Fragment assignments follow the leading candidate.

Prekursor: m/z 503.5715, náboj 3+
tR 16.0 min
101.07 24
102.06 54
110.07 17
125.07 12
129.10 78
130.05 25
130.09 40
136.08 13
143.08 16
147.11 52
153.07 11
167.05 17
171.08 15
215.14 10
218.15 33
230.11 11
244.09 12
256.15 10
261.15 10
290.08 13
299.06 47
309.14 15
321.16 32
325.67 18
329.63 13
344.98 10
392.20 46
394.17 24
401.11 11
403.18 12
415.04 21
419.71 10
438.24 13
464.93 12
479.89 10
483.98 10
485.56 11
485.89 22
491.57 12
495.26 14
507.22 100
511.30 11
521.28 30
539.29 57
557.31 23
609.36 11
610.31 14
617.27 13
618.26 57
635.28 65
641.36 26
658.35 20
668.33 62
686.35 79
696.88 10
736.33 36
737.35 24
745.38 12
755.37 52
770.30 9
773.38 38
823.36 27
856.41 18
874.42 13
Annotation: Imm-Q 101.07, a1 102.06, y1-H2O 129.10, y1-NH3 130.09, y1 147.11, a2 215.14, y2 218.15, internal TQ 230.11, internal QD 244.09, internal DAC 290.08, y6-H2O++ 309.14, y3 321.16, y4 392.20, y8-H2O++ 403.18, b4-H2O 438.24, y5 507.22, b5-H2O 539.29, b5 557.31, y6-H2O 617.27, y6-NH3 618.26, y6 635.28, a6 658.35, b6-H2O 668.33, b6 686.35, y7 736.33, a7 745.38, b7-H2O 755.37, b7 773.38, y8 823.36, b8-H2O 856.41, b8 874.42
Candidate: ELRGTESTQDACAK
Certainty: secure
Alternative assignments: none close
Mods: none; Elemental formula: C59H101N19O25S; Error: -0.7 ppm; Matched intensity: 68%; From protein: Ankyrin repeat and sterile alpha motif domain-containing protein 1B (ANKS1B, Q7Z6G8); Residues: 1074-1087; Precursor neutral mass: 1507.693 Da

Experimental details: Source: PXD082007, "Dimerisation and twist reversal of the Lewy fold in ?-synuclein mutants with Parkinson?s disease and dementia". Taxonomy: Homo sapiens. Sample details: material: brain; extract: sarkosyl-insoluble fraction; clinical group: Parkinson's disease; method: label-free LC-MS/MS, Q Exactive Plus. Cleaved with trypsin. How were the ions fragmented? By HCD.